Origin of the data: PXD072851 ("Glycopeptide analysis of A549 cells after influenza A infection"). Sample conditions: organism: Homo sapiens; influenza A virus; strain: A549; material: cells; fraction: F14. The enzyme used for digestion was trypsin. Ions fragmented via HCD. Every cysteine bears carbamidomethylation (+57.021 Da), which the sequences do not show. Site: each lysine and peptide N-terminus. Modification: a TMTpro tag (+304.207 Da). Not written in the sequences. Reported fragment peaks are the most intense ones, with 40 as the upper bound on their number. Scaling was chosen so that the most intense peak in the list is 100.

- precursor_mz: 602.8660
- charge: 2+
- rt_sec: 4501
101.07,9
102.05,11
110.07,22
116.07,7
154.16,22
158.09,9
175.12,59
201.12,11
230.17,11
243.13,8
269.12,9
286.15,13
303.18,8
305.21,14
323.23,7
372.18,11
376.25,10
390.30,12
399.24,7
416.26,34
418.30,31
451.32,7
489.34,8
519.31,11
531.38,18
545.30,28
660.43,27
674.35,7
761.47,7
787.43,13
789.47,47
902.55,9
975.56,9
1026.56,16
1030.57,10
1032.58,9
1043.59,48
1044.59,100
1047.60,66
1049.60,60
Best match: LLEELQR
P(correct): 80%
Runners-up: LIEELQR (20%)
Mass alone cannot separate the I and L versions.
Observed mass: 1203.717 Da
Explained peaks, taking the likeliest candidate: immonium Q 101.07, immonium E 102.05, y1-NH3 158.09, y1 175.12, y2-NH3 286.15, y2 303.18, whole tag 305.21, int. LEE 372.18, a1 390.30, y3-NH3 399.24, y3 416.26, b1 418.30, b2 531.38, y4 545.30, b3 660.43, y5 674.35, a4 761.47, y6 787.43, b4 789.47, b5 902.55